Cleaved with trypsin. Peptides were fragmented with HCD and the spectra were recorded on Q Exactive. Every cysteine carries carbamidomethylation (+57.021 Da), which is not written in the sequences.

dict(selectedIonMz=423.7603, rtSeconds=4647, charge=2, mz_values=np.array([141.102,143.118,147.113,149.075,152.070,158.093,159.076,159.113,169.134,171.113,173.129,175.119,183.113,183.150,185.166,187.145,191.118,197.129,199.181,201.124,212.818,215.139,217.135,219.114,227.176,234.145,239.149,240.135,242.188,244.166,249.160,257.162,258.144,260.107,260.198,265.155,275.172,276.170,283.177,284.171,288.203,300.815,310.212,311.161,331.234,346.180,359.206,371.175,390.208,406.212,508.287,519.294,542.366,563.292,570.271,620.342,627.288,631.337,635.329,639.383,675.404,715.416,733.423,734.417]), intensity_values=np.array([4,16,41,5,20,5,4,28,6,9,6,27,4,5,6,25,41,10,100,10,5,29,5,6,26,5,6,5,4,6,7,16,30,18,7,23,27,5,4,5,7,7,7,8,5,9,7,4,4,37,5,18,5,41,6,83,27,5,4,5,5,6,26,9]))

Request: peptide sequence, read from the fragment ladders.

Given a precursor m/z of 423.7603 and a charge of 2+, the neutral mass equals 845.506 Da.

y series read C-terminus first; origin at water plus a proton (19.018):
y1 147.113: +128.095 = K
y2 275.172: +128.059 = Q
y3 406.212: +131.040 = M
y4 519.294: +113.082 = L/I
y5 620.342: +101.048 = T
y6 733.423: +113.081 = L/I
Going from the last y ion to the whole peptide (MH+): 113.09 = L/I

Assigned peptide LLTLMQK, theoretical mass 845.504 Da. The masses do not tell L from I, so that choice is not read from the ladders.

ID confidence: near certain
Assignments: a2 = 199.181; y5 = 620.342; y1 = 147.113; y3 = 406.212; y2-NH3 = 258.144; internal LT = 215.139; y2 = 275.172; y6 = 733.423; b2 = 227.176; internal LT-CO = 187.145; y4 = 519.294; internal MQ = 260.107; y2-H2O = 257.162; internal LT-H2O = 197.129; internal TLM = 346.180; b3-H2O = 310.212; y6-H2O = 715.416